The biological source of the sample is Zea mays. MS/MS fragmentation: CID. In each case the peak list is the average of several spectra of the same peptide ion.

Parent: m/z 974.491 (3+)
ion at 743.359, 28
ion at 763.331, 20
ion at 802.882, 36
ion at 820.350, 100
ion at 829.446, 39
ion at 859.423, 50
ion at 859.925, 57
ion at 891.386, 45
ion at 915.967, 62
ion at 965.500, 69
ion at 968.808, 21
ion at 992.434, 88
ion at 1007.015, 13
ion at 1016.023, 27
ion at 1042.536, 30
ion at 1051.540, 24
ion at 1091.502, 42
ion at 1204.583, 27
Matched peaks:
763.331  y6
820.350  y7 +G
891.386  y8 +A
992.434  y9 +T
1091.502  y10 +V
1204.583  y11 +L
802.882  b16++
859.423  b17++ +I
915.967  b18++ +L
965.500  b19++ +V
1016.023  b20++ +T
1051.540  b21++ +A
1007.015  b20-H2O++
1042.536  b21-H2O++
968.808  parent-NH3+++
859.925  b17++ isotope
Peptide: GAHLGGVHGLTFLDNDILVTAGEDAC[Carbamidomethyl]IR, highly likely, 90%
Mods: carbamidomethylation on C26
Formula: C126H201N37O41S
Calculated mass: 2920.4501 Da
Matched intensity: 91%
Order not shown by the fragments: G1-D16, E23-R28